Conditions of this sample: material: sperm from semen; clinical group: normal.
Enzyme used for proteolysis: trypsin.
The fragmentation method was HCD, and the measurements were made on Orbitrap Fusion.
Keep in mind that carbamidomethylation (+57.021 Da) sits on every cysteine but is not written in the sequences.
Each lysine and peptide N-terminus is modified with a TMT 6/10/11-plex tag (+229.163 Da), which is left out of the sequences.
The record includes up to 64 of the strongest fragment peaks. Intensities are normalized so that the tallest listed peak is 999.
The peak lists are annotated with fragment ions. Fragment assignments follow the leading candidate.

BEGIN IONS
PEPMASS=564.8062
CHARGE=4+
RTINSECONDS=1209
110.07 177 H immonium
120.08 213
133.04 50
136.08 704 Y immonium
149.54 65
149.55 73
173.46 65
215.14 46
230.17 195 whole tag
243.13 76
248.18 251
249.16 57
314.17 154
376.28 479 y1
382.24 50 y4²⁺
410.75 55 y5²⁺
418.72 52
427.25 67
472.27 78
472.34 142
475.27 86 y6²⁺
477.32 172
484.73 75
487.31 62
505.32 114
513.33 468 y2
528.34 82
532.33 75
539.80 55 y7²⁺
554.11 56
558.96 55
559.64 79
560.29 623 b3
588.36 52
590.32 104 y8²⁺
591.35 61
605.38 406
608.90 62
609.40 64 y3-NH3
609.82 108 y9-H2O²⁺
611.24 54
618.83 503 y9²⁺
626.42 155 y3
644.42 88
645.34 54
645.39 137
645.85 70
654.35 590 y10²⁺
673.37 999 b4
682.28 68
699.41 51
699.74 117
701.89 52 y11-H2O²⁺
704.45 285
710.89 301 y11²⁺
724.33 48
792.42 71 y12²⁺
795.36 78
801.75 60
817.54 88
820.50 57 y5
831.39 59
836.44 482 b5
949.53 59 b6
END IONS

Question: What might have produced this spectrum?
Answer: DTNIYLAGTEEGHIHK 0.99

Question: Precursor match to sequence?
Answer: Computed m/z 564.8061, giving +0.2 ppm error.

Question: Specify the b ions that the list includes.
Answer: b3, b4, b5 and b6.

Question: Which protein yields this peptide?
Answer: Dynein axonemal intermediate chain 4 (DNAI4, Q5VTH9), residues 672 to 687.

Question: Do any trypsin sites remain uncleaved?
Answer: No.